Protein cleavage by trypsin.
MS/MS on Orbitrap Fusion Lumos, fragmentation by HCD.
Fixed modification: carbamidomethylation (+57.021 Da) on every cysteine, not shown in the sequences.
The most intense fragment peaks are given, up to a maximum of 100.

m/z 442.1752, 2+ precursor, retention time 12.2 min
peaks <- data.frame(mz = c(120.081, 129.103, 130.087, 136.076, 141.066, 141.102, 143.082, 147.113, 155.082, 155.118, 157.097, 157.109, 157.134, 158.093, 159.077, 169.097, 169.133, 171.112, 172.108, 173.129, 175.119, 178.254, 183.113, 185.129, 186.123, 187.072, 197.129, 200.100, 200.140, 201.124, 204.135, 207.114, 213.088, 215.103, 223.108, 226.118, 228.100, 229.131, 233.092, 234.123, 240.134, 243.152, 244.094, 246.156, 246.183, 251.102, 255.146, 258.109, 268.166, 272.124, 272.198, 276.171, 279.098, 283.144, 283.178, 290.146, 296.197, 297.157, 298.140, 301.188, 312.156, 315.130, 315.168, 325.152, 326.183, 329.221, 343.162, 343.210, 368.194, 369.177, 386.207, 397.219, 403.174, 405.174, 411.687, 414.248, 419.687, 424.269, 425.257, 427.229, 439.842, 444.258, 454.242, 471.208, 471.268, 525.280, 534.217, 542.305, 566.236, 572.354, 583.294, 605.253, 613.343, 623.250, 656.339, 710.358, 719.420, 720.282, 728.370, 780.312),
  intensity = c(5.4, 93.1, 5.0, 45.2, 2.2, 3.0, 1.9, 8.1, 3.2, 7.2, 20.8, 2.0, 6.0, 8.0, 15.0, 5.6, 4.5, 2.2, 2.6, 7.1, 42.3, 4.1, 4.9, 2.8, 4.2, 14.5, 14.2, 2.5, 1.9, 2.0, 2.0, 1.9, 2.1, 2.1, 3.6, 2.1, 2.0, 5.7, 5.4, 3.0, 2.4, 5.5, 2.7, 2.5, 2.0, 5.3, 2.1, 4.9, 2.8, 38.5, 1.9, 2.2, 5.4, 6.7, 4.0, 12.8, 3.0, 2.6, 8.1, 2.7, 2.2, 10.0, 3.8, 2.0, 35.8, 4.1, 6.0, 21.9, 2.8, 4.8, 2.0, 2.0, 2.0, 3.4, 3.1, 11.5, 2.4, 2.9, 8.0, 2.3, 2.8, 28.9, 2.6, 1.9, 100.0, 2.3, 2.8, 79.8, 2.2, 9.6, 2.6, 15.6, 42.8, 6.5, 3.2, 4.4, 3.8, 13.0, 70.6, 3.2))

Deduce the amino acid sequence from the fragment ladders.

Precursor m/z 442.1752 at 2+ works out to 882.336 Da neutral mass.

y series | from C-terminus | start H2O + H+ (19.018):
y1 175.119: +156.101 = R
y2 290.146: +115.027 = D
y3 405.174: +115.028 = D
y4 534.217: +129.043 = E
y5 605.253: +71.036 = A
y6 720.282: +115.029 = D
MH+ minus the last y ion: 163.06 = Y

matched_peptide = YDAEDDR; calculated_mass = 882.336 Da.

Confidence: very high
Peak identities:
- 136.076: imm Y
- 157.109: y1-H2O
- 158.093: y1-NH3
- 175.119: y1
- 251.102: a2
- 279.098: b2
- 290.146: y2
- 405.174: y3
- 534.217: y4
- 605.253: y5
- 720.282: y6
Likely also present: GVDAAGAPAR, 2+, precursor 442.73. Ions: b2 157.097, y2 246.156, b3 272.124, b4 343.162, y3 343.210, y4 414.248, y5 471.268, y6 542.305, y7 613.343, y8 728.370